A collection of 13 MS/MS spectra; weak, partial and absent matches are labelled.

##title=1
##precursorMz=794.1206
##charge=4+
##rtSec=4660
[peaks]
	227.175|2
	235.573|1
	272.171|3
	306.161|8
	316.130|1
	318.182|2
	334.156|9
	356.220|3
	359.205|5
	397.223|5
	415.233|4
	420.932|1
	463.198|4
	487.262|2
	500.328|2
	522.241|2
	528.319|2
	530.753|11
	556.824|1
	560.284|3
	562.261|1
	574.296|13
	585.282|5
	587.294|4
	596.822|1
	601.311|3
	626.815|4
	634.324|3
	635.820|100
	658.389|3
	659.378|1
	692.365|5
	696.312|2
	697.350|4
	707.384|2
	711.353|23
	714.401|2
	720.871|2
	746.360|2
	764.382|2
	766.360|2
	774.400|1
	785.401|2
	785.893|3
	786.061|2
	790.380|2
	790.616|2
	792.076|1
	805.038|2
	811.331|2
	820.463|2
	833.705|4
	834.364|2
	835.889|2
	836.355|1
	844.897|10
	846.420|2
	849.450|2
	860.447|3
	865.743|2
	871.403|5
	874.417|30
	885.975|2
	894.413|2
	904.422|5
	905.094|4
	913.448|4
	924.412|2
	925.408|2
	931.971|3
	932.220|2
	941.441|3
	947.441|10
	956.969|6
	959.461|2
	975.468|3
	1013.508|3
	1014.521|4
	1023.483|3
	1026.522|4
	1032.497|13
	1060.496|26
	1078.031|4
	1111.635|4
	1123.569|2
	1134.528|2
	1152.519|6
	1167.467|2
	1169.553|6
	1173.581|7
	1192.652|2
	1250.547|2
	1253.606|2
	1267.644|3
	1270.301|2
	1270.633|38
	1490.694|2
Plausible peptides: {"FWEVISDEH[+57.0215]GIDPTGTYHGDSDLQLER": 0.20, "FWEVISDE[+57.0215]HGIDPTGTYHGDSDLQLER": 0.10}
The fragments leave the site open.
Peak identities, taking the likeliest candidate: {"y9": 1032.50, "y15^2+": 844.90, "y25^3+": 947.44, "b2": 334.16, "a2": 306.16, "y10": 1169.55, "y10-17": 1152.52, "y24^3+": 904.42, "y10^2+": 585.28, "y23^3+": 871.40, "b3": 463.20, "y22^3+": 833.71, "y5": 658.39, "y7": 860.45, "y8": 975.47, "y15-18^2+": 835.89, "y20^3+": 766.36, "y13": 1490.69, "b4": 562.26}

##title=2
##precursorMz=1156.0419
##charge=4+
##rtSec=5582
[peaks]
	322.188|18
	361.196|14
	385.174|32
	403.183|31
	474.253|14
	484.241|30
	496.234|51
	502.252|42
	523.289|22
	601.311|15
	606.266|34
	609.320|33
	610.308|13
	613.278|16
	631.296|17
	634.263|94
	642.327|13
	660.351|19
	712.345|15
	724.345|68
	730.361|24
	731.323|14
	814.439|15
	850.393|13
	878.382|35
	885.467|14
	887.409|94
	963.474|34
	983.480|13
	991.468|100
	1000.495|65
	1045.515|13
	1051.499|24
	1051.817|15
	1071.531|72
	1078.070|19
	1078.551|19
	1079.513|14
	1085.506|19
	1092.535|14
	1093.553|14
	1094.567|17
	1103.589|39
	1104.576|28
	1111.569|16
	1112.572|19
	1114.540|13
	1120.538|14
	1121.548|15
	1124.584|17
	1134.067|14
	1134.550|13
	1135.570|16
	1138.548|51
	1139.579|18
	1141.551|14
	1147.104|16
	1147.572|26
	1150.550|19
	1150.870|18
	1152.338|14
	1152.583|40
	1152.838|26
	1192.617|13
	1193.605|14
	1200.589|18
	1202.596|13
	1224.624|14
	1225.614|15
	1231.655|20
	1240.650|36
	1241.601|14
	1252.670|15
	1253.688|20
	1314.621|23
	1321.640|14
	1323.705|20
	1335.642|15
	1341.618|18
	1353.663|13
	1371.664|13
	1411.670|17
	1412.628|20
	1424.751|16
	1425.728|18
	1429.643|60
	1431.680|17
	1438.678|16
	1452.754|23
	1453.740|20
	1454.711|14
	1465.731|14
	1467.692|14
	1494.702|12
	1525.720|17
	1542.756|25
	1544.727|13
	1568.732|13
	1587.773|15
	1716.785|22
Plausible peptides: {"VSDTVVEPYNATLSIHQLVENTDETYC[+57.0215]IDNEALYDIC[+71.0371]FR": 0.40}
Peak identities: {"y6": 887.41, "y8": 1071.53, "y5": 724.35, "y7": 1000.50, "y11": 1429.64, "y3": 496.23, "b5": 502.25, "y4": 609.32, "b4-18": 385.17, "b4": 403.18, "b5-18": 484.24, "b7": 730.36, "y10": 1314.62, "y11-17": 1412.63, "y2": 322.19, "a5": 474.25}

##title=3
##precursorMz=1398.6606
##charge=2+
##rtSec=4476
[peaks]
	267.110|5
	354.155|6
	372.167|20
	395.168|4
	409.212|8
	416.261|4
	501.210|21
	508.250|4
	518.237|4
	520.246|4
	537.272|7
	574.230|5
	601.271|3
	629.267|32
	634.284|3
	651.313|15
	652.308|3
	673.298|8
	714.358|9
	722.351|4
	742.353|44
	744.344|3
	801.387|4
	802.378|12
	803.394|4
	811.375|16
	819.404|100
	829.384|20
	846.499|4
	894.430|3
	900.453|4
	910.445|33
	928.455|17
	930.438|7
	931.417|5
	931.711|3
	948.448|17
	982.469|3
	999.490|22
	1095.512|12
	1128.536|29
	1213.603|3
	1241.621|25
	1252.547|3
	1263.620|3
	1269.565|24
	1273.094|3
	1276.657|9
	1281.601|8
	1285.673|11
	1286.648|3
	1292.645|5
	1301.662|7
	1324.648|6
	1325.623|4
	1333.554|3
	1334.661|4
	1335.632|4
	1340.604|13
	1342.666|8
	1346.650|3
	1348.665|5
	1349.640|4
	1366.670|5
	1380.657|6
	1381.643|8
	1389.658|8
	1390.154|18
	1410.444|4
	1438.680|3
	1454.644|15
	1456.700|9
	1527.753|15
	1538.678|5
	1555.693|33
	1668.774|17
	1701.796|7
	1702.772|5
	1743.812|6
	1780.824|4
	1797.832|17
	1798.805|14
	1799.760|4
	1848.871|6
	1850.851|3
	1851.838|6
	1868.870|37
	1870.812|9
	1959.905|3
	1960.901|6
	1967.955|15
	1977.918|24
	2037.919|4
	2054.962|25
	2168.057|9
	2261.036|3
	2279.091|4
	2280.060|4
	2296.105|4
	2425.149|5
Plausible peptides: {"AYHEQLTVAEITNAC[+57.0215]FEPANQM[+31.9898]VK": 0.90}
Bonds covered: 12 of 23
Peak identities: {"y7": 819.40, "b6": 742.35, "b5": 629.27, "y18": 2054.96, "b17": 1977.92, "b4": 501.21, "b3": 372.17, "precursor-17^2+": 1390.15, "y8": 948.45, "y5": 651.31, "y9": 1095.51, "y7-17": 802.38, "y19": 2168.06, "a6": 714.36, "y22^2+": 1281.60, "precursor-18^2+": 1389.66, "int(PANQM[+31.9898]V)": 673.30, "y3": 409.21, "y8-18": 930.44, "y4": 537.27, "b15": 1701.80, "b17-17": 1960.90, "b16": 1848.87, "b3-18": 354.16, "int(PANQM[+31.9898])": 574.23, "y8-17": 931.42, "int(HE)": 267.11, "y21": 2425.15, "y20": 2296.11, "int(HEQ)": 395.17, "y18-17": 2037.92, "int(HEQL)": 508.25, "y4-17": 520.25, "y20-17": 2279.09, "y6": 722.35, "y5-17": 634.28, "a5": 601.27, "y22-17^2+": 1273.09, "b17-18": 1959.91}

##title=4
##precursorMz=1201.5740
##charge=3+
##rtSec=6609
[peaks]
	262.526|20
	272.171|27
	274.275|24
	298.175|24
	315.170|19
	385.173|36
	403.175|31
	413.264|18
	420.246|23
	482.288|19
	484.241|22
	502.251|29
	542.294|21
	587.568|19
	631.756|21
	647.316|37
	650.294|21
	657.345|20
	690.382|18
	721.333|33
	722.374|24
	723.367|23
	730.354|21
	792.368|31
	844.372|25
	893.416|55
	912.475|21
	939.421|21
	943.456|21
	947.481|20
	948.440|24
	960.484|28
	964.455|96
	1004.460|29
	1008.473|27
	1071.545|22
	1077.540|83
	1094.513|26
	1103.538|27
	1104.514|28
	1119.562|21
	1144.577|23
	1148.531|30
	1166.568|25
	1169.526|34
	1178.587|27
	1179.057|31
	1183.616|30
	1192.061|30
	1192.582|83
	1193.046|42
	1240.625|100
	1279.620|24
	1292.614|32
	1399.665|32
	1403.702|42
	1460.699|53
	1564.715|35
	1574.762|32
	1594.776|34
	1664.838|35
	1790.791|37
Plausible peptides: {"TNVANFPGHSGPITSIAFSENGYYLATAADDSSVK isolated at M+1": 0.50, "TNVANFPGHSGPITSIAFSEN[+0.9840]GYYLATAADDSSVK": 0.25, "TNVAN[+0.9840]FPGHSGPITSIAFSENGYYLATAADDSSVK": 0.05}
Peak identities, taking the likeliest candidate: {"y12": 1240.63, "y10": 964.46, "y11": 1077.54, "y9": 893.42, "y14": 1460.70, "y17": 1790.79, "b6": 647.32, "b17": 1664.84, "y7": 721.33, "y15": 1574.76, "b13": 1292.61, "y8": 792.37, "b10-17": 1008.47, "y4": 420.25, "y6": 650.29, "b3": 315.17}

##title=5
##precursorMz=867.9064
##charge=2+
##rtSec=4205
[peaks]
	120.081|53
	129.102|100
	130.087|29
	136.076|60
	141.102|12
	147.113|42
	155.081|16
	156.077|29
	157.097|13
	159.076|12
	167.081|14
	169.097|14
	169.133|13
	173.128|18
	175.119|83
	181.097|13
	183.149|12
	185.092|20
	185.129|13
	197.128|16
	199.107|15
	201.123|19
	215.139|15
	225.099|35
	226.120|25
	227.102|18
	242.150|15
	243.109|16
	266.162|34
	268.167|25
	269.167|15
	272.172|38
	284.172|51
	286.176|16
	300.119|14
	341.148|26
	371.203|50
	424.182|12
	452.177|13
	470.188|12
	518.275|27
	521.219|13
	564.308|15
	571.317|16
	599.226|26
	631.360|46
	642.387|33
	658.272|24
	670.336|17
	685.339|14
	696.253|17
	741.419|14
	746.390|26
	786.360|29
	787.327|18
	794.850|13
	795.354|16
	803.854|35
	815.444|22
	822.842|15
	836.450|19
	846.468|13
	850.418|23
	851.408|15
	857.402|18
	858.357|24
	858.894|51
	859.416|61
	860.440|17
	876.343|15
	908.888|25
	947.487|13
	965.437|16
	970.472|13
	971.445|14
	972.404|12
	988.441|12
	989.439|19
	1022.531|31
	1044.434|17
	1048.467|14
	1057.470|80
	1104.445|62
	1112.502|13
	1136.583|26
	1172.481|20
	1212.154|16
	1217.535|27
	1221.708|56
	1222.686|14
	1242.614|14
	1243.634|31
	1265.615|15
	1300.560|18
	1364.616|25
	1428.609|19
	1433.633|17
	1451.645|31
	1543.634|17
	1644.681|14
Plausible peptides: {"KDD[-18.0106]EENYLDLFSHK": 0.50, "KD[-18.0106]DEENYLDLFSHK": 0.30, "KDDE[-18.0106]ENYLDLFSHK": 0.10}
The fragments leave the site open.
Peak identities, taking the likeliest candidate: {"y1-18": 129.10, "b9": 1104.45, "imm Y": 136.08, "imm F": 120.08, "y2": 284.17, "precursor-18^2+": 858.89, "y3": 371.20, "y5": 631.36, "y1": 147.11, "y13^2+": 803.85, "y2-18": 266.16, "b12": 1451.65, "y8": 1022.53, "y1-17": 130.09, "y4": 518.28, "b10": 1217.54, "b5": 599.23, "y9": 1136.58, "b3": 341.15, "y6": 746.39, "b2-18": 226.12, "b11": 1364.62, "b8": 989.44, "b2-17": 227.10, "b6-17": 696.25, "b12-18": 1433.63, "y13-17^2+": 795.35, "b7": 876.34, "y10": 1265.62, "b4-18": 452.18, "b13^2+": 794.85, "b4": 470.19, "b8-17": 972.40}

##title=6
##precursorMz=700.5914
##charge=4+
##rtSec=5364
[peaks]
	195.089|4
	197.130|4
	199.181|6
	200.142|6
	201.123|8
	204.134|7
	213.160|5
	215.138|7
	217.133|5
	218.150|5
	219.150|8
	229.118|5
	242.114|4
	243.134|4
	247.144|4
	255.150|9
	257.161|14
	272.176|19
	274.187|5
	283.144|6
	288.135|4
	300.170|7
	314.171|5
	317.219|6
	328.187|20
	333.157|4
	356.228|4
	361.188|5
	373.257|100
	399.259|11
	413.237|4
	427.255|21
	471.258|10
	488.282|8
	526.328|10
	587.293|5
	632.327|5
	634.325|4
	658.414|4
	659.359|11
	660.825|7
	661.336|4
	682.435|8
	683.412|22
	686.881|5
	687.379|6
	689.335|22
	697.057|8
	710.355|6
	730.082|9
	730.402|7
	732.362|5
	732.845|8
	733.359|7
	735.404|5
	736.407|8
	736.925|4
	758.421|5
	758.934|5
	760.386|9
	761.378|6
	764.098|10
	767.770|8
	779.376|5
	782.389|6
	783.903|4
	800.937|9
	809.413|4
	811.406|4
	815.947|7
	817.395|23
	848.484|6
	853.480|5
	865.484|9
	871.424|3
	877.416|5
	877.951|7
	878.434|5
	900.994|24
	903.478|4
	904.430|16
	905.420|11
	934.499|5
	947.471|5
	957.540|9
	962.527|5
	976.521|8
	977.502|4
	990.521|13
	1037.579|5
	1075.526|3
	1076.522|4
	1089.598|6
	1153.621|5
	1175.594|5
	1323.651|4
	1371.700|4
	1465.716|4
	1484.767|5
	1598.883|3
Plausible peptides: {"SGPFGQIFRPDN[+0.9840]FVFGQSGAGNNWAK": 0.65, "SGPFGQIFRPDNFVFGQSGAGNNWAK isolated at M+1": 0.10}
Deamidation and a 13C precursor both add about 1 Da.
Peak identities, taking the likeliest candidate: {"y8": 817.40, "y6": 689.34, "y9": 904.43, "b9": 990.52, "y17^2+": 905.42, "y7": 760.39, "y2-17": 201.12, "b13^2+": 732.85, "y14-17^2+": 733.36, "b14^2+": 782.39, "y2-18": 200.14, "a9": 962.53, "y2": 218.15, "y5": 632.33, "b3": 242.11, "b21-18^2+": 1075.53}

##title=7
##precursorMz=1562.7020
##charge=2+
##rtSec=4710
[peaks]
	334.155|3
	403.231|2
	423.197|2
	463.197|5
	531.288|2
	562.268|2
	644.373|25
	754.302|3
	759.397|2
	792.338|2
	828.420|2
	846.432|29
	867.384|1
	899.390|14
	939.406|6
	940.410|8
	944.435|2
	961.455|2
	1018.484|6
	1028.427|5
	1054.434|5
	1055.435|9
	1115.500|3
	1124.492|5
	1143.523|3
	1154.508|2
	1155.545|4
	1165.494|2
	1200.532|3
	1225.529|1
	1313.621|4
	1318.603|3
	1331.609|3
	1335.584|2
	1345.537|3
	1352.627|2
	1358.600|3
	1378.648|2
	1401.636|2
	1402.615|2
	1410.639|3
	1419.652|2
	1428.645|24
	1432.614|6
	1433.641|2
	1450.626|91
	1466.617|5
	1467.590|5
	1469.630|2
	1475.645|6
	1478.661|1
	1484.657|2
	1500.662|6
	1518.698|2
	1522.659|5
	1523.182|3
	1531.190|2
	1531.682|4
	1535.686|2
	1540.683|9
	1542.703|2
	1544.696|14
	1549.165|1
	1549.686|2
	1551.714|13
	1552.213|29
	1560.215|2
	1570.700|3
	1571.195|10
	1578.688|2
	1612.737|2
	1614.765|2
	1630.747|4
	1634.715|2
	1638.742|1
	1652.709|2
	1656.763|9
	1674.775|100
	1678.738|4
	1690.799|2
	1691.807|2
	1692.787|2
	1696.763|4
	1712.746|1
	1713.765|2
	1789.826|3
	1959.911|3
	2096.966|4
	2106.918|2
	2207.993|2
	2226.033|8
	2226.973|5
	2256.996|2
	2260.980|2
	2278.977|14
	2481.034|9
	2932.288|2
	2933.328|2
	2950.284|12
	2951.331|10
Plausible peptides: {"FWEVISDEHGIDPTGTYHGDSDLQLDR and a sodium ion in place of a proton (+21.982 Da), position not fixed by the fragments": 0.90}
Peak identities: {"y15": 1674.78, "b12": 1450.63, "y7": 846.43, "y5": 644.37, "b7": 899.39, "b20": 2278.98, "b26": 2950.28, "y15-18": 1656.76, "b22": 2481.03, "y20": 2226.03, "b12-18": 1432.61, "b26^2+": 1475.65, "y9": 1018.48, "b8": 1028.43, "b3": 463.20, "y10": 1155.55, "y19": 2096.97, "y24^2+": 1331.61, "y18": 1959.91, "y11": 1318.60, "b2": 334.16, "b4": 562.27, "y20-18": 2207.99, "y4": 531.29, "y12-17": 1402.62, "y7-18": 828.42, "y12-18": 1401.64, "b9": 1165.49, "int(HGID)": 423.20, "b26-18": 2932.29, "y3": 403.23, "b11": 1335.58, "b18": 2106.92, "y6": 759.40, "y8": 961.46, "y8-17": 944.44, "y12": 1419.65, "b20-18": 2260.98, "y22^2+": 1225.53}

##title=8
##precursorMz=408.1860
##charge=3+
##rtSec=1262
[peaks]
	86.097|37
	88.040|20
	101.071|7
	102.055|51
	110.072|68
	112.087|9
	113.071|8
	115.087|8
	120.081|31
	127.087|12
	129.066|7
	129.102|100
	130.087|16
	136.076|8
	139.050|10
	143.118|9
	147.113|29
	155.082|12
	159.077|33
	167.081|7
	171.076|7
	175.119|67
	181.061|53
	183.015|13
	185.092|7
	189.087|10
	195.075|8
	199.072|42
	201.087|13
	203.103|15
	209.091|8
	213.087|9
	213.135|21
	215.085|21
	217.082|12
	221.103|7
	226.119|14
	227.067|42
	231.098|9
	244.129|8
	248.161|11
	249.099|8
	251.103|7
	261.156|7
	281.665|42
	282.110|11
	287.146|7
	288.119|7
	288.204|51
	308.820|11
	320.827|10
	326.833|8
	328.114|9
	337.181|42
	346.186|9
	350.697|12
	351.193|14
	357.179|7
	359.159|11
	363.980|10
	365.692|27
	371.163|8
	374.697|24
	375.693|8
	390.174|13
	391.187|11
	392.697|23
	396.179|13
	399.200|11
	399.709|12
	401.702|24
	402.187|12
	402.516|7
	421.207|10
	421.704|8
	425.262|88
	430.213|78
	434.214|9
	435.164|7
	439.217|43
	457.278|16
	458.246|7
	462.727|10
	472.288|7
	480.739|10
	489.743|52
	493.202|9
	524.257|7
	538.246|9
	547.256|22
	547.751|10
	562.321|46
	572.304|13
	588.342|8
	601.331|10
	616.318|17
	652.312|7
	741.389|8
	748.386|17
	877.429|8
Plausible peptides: {"EDTEE[+57.0215]HHLR": 0.75}
Peak identities: {"y3": 425.26, "y6-18^2+": 430.21, "imm H": 110.07, "y1": 175.12, "y7^2+": 489.74, "y2": 288.20, "a1": 102.06, "y4": 562.32, "y6^2+": 439.22, "b2-18": 227.07, "y4^2+": 281.67, "imm L/I": 86.10, "y5-18^2+": 365.69, "y5^2+": 374.70, "y8^2+": 547.26, "y3^2+": 213.14, "imm D": 88.04, "y5": 748.39, "int(TE-28)": 203.10, "a2": 217.08, "precursor-18^3+": 402.19, "y7-18^2+": 480.74, "int(TE-18)": 213.09, "int(TE)": 231.10, "y8-18^2+": 538.25, "b3-18": 328.11, "imm R-17": 112.09, "y7^3+": 326.83, "y6": 877.43, "precursor-17^3+": 402.52}

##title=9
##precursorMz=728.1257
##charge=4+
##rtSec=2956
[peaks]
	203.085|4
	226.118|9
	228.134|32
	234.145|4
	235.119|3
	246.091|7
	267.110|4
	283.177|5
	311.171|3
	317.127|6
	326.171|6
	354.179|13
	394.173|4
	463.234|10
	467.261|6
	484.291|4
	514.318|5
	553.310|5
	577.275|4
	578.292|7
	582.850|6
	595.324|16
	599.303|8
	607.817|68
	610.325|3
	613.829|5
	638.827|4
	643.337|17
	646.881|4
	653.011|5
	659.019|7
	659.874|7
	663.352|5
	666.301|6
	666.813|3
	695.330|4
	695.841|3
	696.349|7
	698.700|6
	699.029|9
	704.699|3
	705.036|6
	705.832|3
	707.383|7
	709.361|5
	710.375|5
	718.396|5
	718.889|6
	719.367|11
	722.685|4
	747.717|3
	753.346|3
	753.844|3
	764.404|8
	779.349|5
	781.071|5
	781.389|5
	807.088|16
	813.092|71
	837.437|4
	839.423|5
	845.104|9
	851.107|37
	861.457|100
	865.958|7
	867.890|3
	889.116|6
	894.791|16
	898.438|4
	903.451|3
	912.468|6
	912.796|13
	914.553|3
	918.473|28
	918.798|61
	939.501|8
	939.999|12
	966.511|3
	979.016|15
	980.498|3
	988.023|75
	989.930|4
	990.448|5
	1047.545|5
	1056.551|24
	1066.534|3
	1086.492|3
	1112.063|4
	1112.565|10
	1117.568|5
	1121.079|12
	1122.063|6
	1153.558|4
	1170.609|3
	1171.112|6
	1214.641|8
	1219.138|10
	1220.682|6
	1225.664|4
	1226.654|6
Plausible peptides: {"GVAMNPVEHPFGGGNH[+15.9949]QHIGKPSTIRR": 0.65}
Peak identities: {"y18^2+": 988.02, "y22^3+": 813.09, "y23^3+": 851.11, "b3": 228.13, "y25^3+": 918.47, "y19^2+": 1056.55, "y24^3+": 894.79, "y18-18^2+": 979.02, "b26^3+ isotope": 912.80, "y20^2+": 1121.08, "y17^2+ isotope": 940.00, "int(PVEH)": 463.23, "y22^2+": 1219.14, "y20-17^2+": 1112.57, "y17^2+": 939.50, "y18^3+": 659.02, "y16^2+": 865.96, "b26^3+": 912.47, "y19^3+ isotope": 705.04, "y21^2+ isotope": 1171.11, "int(PVE)": 326.17, "y10^2+": 582.85, "int(AMN)": 317.13, "y9^2+": 514.32, "y19-18^2+": 1047.55, "int(GKP)": 283.18, "y20-18^2+": 1112.06, "y15^2+": 837.44, "y11^2+": 646.88, "y20^3+": 747.72, "y21^2+": 1170.61, "b14-18^2+": 666.81, "int(NPV)": 311.17, "y8": 914.55, "y19^3+": 704.70}

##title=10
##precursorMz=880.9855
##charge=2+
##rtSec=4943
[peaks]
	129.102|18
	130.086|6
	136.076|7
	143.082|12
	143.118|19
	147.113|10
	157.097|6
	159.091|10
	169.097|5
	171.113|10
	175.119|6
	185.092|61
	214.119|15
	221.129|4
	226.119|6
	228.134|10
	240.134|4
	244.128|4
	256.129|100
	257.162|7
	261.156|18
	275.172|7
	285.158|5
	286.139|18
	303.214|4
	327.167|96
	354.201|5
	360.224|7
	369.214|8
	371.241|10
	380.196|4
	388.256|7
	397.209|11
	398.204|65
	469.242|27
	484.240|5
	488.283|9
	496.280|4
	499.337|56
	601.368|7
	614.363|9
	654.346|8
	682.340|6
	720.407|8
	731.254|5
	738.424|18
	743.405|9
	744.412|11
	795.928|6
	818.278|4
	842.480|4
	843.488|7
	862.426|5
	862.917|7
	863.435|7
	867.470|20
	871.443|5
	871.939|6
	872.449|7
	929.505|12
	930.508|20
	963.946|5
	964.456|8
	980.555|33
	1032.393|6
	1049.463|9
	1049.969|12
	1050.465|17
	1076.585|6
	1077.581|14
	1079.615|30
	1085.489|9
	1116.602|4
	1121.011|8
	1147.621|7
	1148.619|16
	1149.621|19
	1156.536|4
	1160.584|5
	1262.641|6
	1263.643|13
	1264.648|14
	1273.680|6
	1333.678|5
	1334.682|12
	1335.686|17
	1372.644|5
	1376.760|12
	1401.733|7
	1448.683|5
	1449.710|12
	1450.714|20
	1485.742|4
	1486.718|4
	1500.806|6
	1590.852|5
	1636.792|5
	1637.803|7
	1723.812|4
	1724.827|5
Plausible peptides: {"GLDVD[-18.0106]SLVIEHIQVNK": 0.65, "GLDVDS[-18.0106]LVIEHIQVNK": 0.25}
The fragments leave the site open.
Peak identities, taking the likeliest candidate: {"y8": 980.56, "y9": 1079.62, "y7": 867.47, "a2": 143.12, "y2": 261.16, "y6": 738.42, "b3": 286.14, "y1-18": 129.10, "y12": 1376.76, "int(VD[-18.0106]SL)": 397.21, "y1": 147.11, "b2": 171.11, "y4": 488.28, "a7": 654.35, "y3": 360.22, "b13": 1401.73, "y5": 601.37, "b12": 1273.68, "b14": 1500.81, "y14^2+": 795.93, "y1-17": 130.09, "b7": 682.34, "y14": 1590.85, "y2-17": 244.13, "int(IEH)": 380.20}

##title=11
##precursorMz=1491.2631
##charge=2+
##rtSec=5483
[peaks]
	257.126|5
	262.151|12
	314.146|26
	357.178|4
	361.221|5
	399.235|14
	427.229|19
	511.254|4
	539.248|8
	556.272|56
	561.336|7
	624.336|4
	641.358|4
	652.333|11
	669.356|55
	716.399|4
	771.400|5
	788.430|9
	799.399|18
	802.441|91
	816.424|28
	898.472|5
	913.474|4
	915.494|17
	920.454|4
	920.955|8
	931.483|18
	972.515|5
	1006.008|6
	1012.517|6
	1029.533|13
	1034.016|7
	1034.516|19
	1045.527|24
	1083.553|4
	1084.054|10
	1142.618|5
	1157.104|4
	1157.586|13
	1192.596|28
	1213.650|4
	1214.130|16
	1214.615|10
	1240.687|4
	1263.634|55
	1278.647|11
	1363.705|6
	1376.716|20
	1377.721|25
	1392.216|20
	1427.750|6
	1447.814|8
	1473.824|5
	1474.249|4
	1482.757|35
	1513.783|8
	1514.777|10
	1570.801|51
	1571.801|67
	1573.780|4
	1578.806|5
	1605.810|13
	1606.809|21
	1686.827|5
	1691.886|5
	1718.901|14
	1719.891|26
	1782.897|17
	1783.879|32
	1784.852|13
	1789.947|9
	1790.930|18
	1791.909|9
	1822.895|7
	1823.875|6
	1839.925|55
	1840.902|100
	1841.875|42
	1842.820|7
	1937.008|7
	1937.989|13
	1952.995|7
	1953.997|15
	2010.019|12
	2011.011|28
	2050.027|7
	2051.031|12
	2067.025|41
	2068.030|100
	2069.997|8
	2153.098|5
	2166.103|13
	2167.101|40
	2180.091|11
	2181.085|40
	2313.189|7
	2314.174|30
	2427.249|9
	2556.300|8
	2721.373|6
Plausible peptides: unassigned

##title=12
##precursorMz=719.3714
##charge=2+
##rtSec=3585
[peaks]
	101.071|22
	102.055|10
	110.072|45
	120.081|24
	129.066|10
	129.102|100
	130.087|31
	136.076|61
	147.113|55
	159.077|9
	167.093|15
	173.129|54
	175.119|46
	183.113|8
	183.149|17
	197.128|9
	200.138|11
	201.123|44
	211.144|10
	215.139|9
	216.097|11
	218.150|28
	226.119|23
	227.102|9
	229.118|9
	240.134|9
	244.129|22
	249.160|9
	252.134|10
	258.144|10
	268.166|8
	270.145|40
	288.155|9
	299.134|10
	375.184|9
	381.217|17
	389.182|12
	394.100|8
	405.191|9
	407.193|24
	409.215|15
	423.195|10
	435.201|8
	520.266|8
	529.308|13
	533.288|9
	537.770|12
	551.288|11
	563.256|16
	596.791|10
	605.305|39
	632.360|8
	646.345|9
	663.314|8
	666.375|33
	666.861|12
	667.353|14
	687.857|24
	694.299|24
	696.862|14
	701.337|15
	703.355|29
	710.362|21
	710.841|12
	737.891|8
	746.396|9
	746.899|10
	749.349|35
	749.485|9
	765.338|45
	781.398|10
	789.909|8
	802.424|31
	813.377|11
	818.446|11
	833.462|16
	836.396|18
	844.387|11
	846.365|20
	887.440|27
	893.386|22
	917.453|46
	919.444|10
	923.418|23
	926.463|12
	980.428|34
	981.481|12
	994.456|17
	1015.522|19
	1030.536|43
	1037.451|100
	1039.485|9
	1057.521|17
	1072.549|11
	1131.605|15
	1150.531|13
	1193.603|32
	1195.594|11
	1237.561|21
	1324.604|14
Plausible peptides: {"LDH[+57.0215]KFDLMYAK": 0.40}
Peak identities: {"y1-18": 129.10, "imm Y": 136.08, "y1": 147.11, "imm H": 110.07, "a2": 201.12, "y9^2+": 605.31, "y1-17": 130.09, "y2": 218.15, "y7": 887.44, "b6^2+": 407.19, "imm F": 120.08, "precursor-18^2+": 710.36, "y8": 1015.52, "b8": 1057.52, "y3": 381.22, "y10": 1324.60, "b7": 926.46, "precursor-17^2+": 710.84, "y2-18": 200.14, "b6": 813.38, "b4": 551.29, "b3": 423.20, "y9-17^2+": 596.79, "b2": 229.12, "b4-18": 533.29, "b8-18": 1039.49, "b3-18": 405.19}

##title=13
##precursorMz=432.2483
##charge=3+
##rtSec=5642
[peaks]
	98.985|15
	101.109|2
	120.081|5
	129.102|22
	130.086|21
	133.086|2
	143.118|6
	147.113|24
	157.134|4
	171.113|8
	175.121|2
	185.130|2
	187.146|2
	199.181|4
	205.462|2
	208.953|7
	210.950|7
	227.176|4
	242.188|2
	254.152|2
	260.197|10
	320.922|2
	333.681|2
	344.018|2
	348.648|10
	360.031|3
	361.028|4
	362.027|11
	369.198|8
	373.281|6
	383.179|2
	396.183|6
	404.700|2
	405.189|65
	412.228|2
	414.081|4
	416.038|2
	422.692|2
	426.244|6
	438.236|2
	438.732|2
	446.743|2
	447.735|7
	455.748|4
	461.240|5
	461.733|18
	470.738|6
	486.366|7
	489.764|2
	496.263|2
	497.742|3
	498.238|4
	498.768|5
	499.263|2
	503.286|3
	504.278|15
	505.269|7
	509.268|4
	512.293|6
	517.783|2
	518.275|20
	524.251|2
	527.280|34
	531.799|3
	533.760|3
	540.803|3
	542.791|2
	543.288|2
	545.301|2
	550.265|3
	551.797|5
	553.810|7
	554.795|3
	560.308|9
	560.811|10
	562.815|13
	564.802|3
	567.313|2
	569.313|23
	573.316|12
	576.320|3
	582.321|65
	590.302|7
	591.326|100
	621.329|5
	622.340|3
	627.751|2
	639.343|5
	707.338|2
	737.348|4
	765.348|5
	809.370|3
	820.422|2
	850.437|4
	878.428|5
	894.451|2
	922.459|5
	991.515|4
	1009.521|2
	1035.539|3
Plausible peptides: {"LGTLSALDILIK with a calcium ion in place of two protons (+37.947 Da) (unlocalised)": 0.90}
Peak identities: {"y11^2+": 591.33, "y11-18^2+": 582.32, "y1": 147.11, "y1-18": 129.10, "y1-17": 130.09, "y10^2+": 562.82, "y2": 260.20, "b2": 171.11, "y4": 486.37, "y10-18^2+": 553.81, "y9^2+": 512.29, "y3": 373.28, "precursor-18^3+": 426.24, "a2": 143.12, "b9": 922.46, "y5": 639.34, "y5-18": 621.33, "y8^2+": 455.75, "b8": 809.37, "y9-18^2+": 503.29, "b10": 1035.54, "b3-18": 254.15, "y2-18": 242.19, "y3^2+": 187.15, "y8-18^2+": 446.74}

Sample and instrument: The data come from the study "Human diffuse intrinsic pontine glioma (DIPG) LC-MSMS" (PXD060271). Organism of origin: Homo sapiens. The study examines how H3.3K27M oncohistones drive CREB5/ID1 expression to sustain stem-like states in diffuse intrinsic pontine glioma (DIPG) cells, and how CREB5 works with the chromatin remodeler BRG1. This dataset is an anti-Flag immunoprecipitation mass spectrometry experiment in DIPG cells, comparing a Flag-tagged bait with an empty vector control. Experimental condition: material: cells; extract: anti-Flag immunoprecipitation. Cleavage enzyme: trypsin. Spectra from Q Exactive HF, fragmentation method HCD.